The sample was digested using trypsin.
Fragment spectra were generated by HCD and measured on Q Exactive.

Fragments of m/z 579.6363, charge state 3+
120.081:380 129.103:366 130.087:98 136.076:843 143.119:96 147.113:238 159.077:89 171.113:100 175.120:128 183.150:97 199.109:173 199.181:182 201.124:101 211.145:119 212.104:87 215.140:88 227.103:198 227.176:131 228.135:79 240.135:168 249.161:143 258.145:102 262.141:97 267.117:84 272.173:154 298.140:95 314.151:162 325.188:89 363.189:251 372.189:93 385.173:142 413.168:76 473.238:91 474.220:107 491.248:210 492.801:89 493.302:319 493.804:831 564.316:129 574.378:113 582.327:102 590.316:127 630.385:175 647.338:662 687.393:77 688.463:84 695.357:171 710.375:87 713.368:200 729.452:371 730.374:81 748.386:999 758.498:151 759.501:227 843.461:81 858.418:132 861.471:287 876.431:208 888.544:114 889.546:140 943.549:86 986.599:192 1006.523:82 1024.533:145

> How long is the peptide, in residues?
15 residues long.

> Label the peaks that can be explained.
129.103	y1-H2O
130.087	y1-NH3
136.076	immonium Y
147.113	y1
159.077	TG internal
183.150	PL-CO internal
211.145	PL internal
212.104	NP internal
215.140	LT internal
228.135	VQ internal
240.135	b2-H2O
258.145	b2
262.141	y2
325.188	NPL internal
363.189	y3
372.189	b3
473.238	y4-H2O
474.220	y4-NH3
491.248	y4
564.316	b5-H2O
582.327	b5
590.316	y5
647.338	y6
695.357	b6-H2O
713.368	b6
730.374	y7-H2O
748.386	y7
843.461	y8-H2O
858.418	b7-H2O
861.471	y8
876.431	b7
1006.523	y9-H2O
1024.533	y9

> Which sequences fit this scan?
1. EKNPLMYLTGVQTDK | confident

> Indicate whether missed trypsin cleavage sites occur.
The peptide has 1, after K2.